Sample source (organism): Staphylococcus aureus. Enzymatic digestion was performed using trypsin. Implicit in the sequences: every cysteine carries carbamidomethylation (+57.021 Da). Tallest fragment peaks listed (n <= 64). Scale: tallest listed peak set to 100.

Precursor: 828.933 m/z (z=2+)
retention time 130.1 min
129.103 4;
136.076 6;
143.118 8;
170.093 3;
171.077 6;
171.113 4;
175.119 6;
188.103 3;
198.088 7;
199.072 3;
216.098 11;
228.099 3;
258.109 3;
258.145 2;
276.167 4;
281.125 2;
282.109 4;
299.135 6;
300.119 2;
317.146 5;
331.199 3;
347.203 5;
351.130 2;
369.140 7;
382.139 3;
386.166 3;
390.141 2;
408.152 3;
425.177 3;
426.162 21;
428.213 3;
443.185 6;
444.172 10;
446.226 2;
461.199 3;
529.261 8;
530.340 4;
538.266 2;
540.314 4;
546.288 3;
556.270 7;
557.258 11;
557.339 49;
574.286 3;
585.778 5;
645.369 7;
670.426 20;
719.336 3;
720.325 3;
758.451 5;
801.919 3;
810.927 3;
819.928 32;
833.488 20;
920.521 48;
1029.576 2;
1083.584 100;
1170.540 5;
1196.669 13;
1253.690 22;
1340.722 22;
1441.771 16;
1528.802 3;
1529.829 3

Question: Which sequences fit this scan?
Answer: QSTSGIYSYLPLATR
Probability: 99%
Could also be: none close

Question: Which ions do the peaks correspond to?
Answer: 136.076 Y immonium | 143.118 internal-GI-CO | 171.113 internal-GI | 175.119 y1 | 188.103 a2 | 198.088 b2-H2O | 199.072 b2-NH3 | 216.098 b2 | 258.145 internal-SGI | 276.167 y2 | 299.135 b3-H2O | 300.119 b3-NH3 | 317.146 b3 | 347.203 y3 | 386.166 b4-H2O | 443.185 b5-H2O | 444.172 b5-NH3 | 461.199 b5 | 540.314 y5-NH3 | 546.288 a6 | 556.270 b6-H2O | 557.258 b6-NH3 | 557.339 y5 | 574.286 b6 | 670.426 y6 | 719.336 b7-H2O | 720.325 b7-NH3 | 819.928 precursor-H2O++ | 833.488 y7 | 920.521 y8 | 1083.584 y9 | 1196.669 y10 | 1253.690 y11 | 1340.722 y12 | 1441.771 y13 | 1528.802 y14

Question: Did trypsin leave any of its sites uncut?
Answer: No missed sites.